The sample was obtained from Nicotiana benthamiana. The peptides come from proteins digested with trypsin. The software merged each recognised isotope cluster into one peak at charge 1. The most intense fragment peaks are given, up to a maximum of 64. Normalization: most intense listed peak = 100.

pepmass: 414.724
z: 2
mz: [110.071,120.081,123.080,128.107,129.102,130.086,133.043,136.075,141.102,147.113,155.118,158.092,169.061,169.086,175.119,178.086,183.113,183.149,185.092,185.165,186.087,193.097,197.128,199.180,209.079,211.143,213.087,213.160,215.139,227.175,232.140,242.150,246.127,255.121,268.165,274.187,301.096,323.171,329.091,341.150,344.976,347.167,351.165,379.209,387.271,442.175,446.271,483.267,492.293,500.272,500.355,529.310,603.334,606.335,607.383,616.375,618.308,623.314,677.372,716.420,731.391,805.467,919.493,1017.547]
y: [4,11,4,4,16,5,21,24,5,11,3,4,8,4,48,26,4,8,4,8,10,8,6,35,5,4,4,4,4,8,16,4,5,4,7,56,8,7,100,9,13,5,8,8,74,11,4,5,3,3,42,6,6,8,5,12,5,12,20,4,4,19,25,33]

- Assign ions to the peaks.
  175.12	y(1)+ +R
274.19	y(2)+ +V
387.27	y(3)+ +L
500.36	y(4)+ +L
169.06	b(2)+ +[Gln->pyro-Glu]-QG
329.09	b(3)+ +C[Carbamidomethyl]
442.18	b(4)+ +L
158.09	y(1)-NH3+
301.10	a(3)+
185.17	LV-CO internal
199.18	LL-CO internal
213.16	LV internal
227.18	LL internal
133.04	immonium C(cam)

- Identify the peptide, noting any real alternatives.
  1) [Gln->pyro-Glu]-QGC[Carbamidomethyl]LLVR - near certain

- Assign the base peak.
  It is b(3)+ at m/z 329.091: the first 3 residues (QGC), charge 1+.